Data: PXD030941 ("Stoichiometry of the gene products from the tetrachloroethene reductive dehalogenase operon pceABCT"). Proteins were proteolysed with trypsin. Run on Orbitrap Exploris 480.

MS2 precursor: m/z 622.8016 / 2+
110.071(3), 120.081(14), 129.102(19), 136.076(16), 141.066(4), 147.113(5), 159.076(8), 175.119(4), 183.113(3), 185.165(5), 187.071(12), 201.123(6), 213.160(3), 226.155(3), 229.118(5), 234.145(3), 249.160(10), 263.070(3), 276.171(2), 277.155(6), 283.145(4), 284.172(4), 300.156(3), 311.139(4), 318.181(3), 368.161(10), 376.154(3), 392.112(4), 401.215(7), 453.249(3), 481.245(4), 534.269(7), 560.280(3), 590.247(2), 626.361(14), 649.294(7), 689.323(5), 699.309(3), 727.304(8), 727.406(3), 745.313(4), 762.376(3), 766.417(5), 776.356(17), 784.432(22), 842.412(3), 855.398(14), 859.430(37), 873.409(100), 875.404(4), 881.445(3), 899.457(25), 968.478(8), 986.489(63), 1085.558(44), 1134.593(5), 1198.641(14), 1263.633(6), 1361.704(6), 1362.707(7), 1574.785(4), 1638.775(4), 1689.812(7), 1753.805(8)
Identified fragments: 147.113 = y1 +K, 284.172 = y2 +H, 560.280 = y4 +EF, 689.323 = y5 +E, 776.356 = y6 +S, 873.409 = y7 +P, 986.489 = y8 +I, 129.102 = y1-H2O, 855.398 = y7-H2O, 968.478 = y8-H2O, 590.247 = int PSEEF, 727.304 = int PSEEFH, 110.071 = imm H, 120.081 = imm F
Possible peptides:
- [Gln->pyro-Glu]-QFIPSEEFHK - firm
Mods: cyclisation to pyroglutamate on the N-terminus | Elemental formula: C59H81N13O17 | Mass error: +1.1 ppm | Explained intensity: 41% | Bond coverage: 7 of 9
Further peaks fit a co-eluting peptide: LDM[Oxidation]EVEFKPIDWNSK, 3+, precursor 622.97. Ions: 229.118 = b2, 234.145 = y2, 376.154 = b3, 534.269 = y4, 649.294 = y5, 762.376 = y6, 859.430 = y7, 1134.593 = y9, 1263.633 = y10, 1362.707 = y11, 1638.775 = y13, 1753.805 = y14